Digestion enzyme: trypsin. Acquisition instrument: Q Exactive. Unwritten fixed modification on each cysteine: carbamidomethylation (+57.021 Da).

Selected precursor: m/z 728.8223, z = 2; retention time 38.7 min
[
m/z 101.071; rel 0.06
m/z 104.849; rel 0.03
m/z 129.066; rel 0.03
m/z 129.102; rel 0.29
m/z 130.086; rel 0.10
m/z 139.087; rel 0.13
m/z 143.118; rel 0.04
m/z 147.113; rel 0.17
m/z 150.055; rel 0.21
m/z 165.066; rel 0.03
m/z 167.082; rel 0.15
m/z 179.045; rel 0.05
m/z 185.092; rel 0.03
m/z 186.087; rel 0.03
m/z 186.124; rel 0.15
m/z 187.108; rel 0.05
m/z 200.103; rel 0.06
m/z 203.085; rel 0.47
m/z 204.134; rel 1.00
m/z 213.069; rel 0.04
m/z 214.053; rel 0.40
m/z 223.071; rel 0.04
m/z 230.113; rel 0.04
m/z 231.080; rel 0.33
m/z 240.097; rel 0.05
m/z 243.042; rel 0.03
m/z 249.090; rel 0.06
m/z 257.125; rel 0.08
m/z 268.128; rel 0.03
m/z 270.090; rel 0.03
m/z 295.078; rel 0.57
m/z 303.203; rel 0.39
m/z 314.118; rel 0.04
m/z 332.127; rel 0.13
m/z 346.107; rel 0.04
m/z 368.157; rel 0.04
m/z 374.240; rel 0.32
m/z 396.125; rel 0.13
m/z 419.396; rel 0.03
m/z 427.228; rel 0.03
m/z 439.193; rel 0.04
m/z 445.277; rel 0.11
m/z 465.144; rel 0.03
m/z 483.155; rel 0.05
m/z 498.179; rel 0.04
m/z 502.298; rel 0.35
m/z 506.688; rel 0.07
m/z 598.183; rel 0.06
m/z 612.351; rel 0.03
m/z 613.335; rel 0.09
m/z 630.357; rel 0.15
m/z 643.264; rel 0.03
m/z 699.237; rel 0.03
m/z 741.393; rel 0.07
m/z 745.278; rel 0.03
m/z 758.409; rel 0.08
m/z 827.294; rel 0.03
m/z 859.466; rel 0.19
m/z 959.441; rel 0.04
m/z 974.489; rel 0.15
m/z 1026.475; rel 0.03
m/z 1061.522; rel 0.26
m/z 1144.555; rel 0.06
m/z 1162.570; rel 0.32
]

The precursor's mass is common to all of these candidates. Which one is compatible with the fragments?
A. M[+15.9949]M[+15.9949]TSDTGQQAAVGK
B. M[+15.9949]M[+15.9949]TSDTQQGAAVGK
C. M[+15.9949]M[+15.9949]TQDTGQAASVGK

M[+15.9949]M[+15.9949]TSDTQQGAAVGK (B). Matches among the b and y ions: 15 for A, 18 for B and 7 for C.

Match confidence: 0.99
Explained peaks: 147.113 [y1]; 204.134 [y2]; 303.203 [y3]; 374.240 [y4]; 445.277 [y5]; 502.298 [y6]; 630.357 [y7]; 758.409 [y8]; 859.466 [y9]; 974.489 [y10]; 1061.522 [y11]; 1162.570 [y12]; 295.078 [b2]; 396.125 [b3]; 483.155 [b4]; 598.183 [b5]; 699.237 [b6]; 827.294 [b7]; 129.102 [y1-H2O]; 130.086 [y1-NH3]; 186.124 [y2-H2O]; 187.108 [y2-NH3]; 613.335 [y7-NH3]; 741.393 [y8-NH3]; 1144.555 [y12-H2O]; 231.080 [b2-CH4SO]; 332.127 [b3-CH4SO]; 465.144 [b4-H2O]; 129.066 [GA internal]; 186.087 [QG internal]; 200.103 [GAA internal]; 230.113 [TQ internal]; 249.090 [M[+15.9949]T internal]; 257.125 [QQ internal]; 101.071 [imm(Q)]